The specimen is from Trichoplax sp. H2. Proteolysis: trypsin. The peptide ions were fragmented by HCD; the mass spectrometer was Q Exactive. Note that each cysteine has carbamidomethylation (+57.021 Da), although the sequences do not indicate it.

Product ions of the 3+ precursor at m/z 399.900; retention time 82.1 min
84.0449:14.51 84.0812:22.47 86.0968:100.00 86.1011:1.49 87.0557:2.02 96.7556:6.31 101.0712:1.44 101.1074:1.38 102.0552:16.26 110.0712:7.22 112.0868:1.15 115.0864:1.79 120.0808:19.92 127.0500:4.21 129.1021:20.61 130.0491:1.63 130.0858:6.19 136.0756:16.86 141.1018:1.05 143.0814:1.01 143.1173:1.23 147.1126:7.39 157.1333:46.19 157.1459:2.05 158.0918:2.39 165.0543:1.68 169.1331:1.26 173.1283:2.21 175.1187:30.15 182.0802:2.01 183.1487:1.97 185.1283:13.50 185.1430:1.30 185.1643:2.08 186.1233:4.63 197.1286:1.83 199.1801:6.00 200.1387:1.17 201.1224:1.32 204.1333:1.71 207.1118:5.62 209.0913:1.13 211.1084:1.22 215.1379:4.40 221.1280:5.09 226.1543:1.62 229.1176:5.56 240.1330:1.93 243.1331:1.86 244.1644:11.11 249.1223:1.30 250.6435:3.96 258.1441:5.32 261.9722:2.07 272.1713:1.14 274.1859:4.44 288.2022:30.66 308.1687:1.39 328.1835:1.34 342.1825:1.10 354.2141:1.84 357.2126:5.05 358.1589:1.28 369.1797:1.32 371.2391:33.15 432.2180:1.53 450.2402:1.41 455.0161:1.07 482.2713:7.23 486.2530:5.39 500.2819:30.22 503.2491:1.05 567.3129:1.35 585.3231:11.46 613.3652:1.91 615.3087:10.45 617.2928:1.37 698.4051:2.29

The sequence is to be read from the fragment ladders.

The 3+ precursor ion, m/z 399.900, has neutral mass 1196.678 Da.

y series, read from the C-terminus, starting from water plus a proton (19.018):
y1 175.1187: +156.1009 = R
y2 274.1859: +99.0672 = V
y3 371.2391: +97.0532 = P
y4 500.2819: +129.0428 = E
y5 613.3652: +113.0833 = L/I
Last y ion to whole peptide (MH+): 584.32 = a stretch of undetermined residues

Here is the b series, read from the N-terminus and starting from a proton (1.007):
b2 258.1441: +257.1368 = tentatively E + K, or R + T, order unknown
b3 357.2126: +99.0685 = V
b4 486.2530: +129.0404 = E
b5 585.3231: +99.0701 = V
b6 698.4051: +113.0820 = L/I

Partial sequence: [gap 257.1368]VEVLEPVR. Leu and Ile weigh the same, so both are written L.

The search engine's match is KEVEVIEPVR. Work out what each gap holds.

257.1368 Da is KE, whose residues add up to 257.138.
Total: 1196.676 Da calculated, 1196.678 Da from the precursor.

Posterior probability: 0.99
Peaks accounted for: {"y_1": 175.1187, "y_2": 274.1859, "y_3": 371.2391, "y_3^2": 186.1233, "y_4": 500.2819, "y_4^2": 250.6435, "y_5": 613.3652, "b_2": 258.1441, "b_3": 357.2126, "b_4": 486.2530, "b_5": 585.3231, "b_6": 698.4051, "y_1-NH3": 158.0918, "y_3-NH3": 354.2141, "y_4-H2O": 482.2713, "b_2-H2O": 240.1330, "b_5-H2O": 567.3129, "a_1": 101.1074, "int. PV-CO": 169.1331, "int. PV": 197.1286, "int. EV-CO": 201.1224, "int. EV-H2O": 211.1084, "int. IE-CO": 215.1379, "int. EV": 229.1176, "int. IE": 243.1331, "int. VEV": 328.1835, "int. EVE": 358.1589, "imm. E-H2O": 84.0449, "imm. K-NH3": 84.0812, "imm. L/I": 86.0968, "imm. E": 102.0552, "imm. R-NH3": 112.0868}